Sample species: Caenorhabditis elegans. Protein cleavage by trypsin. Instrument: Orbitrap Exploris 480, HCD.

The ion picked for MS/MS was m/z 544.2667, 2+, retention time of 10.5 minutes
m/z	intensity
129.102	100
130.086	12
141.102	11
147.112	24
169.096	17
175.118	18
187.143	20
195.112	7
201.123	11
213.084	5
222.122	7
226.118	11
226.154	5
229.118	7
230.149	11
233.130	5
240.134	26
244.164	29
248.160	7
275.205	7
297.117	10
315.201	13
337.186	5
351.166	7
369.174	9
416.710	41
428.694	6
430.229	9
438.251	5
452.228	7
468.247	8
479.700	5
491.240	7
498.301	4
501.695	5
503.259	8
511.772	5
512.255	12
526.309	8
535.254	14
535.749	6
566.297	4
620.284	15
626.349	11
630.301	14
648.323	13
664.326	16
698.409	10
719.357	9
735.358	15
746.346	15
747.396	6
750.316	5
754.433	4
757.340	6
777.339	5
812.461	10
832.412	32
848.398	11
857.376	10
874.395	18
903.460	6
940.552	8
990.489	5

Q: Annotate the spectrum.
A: 147.112: y1, 248.160: y2, 491.240: y4, 620.284: y5, 719.357: y6, 848.398: y7, 240.134: b2, 369.174: b3, 468.247: b4, 129.102: y1-H2O, 130.086: y1-NH3, 230.149: y2-H2O, 222.122: b2-H2O, 351.166: b3-H2O, 535.254: parent-H2O²⁺, 535.749: parent-NH3²⁺

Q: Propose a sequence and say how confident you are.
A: [Gln->pyro-Glu]-QKEVENETK, probability 99%

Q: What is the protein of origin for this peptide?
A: ATPase family AAA domain-containing protein 3 (atad-3, Q20748), residues 83 to 91.

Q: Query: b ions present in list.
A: b2, b3 and b4.

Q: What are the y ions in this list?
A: y1, y2, y4, y5, y6 and y7.